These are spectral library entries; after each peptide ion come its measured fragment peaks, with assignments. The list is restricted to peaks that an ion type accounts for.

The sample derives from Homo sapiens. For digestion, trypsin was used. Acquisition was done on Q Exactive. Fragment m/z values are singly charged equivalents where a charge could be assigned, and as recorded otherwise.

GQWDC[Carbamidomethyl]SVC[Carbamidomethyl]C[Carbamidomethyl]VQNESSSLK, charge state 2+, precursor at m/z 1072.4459
129.103, 157 "y1-H2O"
130.087, 101 "y1-NH3"
133.044, 128 "immonium C(cam)"
147.114, 191 "y1"
159.093, 827 "immonium W"
169.062, 231 "b2-NH3"
186.089, 609 "b2"
244.094, 67 "internal-NE"
248.072, 55 "internal-C[Carbamidomethyl]S"
260.199, 110 "y2"
276.066, 60 "internal-DC[Carbamidomethyl]"
302.115, 182 "internal-WD"
321.070, 108 "internal-C[Carbamidomethyl]C[Carbamidomethyl]"
329.130, 124 "internal-C[Carbamidomethyl]SV-H2O"
347.141, 62 "internal-C[Carbamidomethyl]SV"
347.232, 106 "y3"
355.141, 94 "b3-NH3"
372.167, 79 "b3"
420.140, 119 "internal-VC[Carbamidomethyl]C[Carbamidomethyl]"
434.264, 158 "y4"
462.148, 118 "internal-WDC[Carbamidomethyl]"
470.167, 61 "b4-NH3"
487.195, 99 "b4"
521.297, 378 "y5"
548.199, 106 "internal-C[Carbamidomethyl]C[Carbamidomethyl]VQ"
650.340, 211 "y6"
764.384, 471 "y7"
815.318, 58 "b7-H2O"
874.437, 100 "y8-H2O"
875.420, 289 "y8-NH3"
892.444, 415 "y8"
991.515, 271 "y9"
1151.547, 424 "y10"
1311.578, 999 "y11"
1410.647, 320 "y12"
1497.678, 340 "y13"
1639.711, 63 "y14-H2O"
1657.700, 147 "y14"
1772.733, 242 "y15"
Chance of being right: 0.99